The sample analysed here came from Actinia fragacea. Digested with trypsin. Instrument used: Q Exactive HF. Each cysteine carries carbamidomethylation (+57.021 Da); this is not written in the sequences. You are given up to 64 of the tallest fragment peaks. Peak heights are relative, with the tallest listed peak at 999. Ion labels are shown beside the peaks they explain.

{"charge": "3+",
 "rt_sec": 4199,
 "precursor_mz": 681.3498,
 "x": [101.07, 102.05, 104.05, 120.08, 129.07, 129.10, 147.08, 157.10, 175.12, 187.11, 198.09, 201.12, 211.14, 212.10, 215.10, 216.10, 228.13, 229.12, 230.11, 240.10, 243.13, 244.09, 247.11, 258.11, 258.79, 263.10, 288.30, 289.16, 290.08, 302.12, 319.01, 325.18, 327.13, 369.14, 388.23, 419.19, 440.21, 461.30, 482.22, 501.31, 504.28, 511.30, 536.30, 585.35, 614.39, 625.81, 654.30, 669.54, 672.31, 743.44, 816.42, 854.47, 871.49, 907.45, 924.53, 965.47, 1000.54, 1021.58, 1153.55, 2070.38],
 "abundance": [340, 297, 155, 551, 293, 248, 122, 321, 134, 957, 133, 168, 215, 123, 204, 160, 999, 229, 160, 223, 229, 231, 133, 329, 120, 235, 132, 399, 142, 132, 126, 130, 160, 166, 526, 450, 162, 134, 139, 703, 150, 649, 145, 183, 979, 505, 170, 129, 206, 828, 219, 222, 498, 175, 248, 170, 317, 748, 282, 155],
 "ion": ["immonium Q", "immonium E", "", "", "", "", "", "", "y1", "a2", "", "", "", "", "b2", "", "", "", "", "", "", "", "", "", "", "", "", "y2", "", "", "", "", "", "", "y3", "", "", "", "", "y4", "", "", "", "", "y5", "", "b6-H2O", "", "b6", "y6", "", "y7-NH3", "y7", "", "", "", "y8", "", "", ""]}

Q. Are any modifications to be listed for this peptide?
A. None.

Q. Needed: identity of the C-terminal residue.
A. That is arginine (R).

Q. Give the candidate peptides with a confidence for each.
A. {"VDLENTLEQEQELLVNR": "99%"}

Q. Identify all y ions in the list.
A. y1, y2, y3, y4, y5, y6, y7 and y8.

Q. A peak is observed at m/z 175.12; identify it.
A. At m/z 175.12: y1, corresponding to the last residue (R), charge 1+.

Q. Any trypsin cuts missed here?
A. None.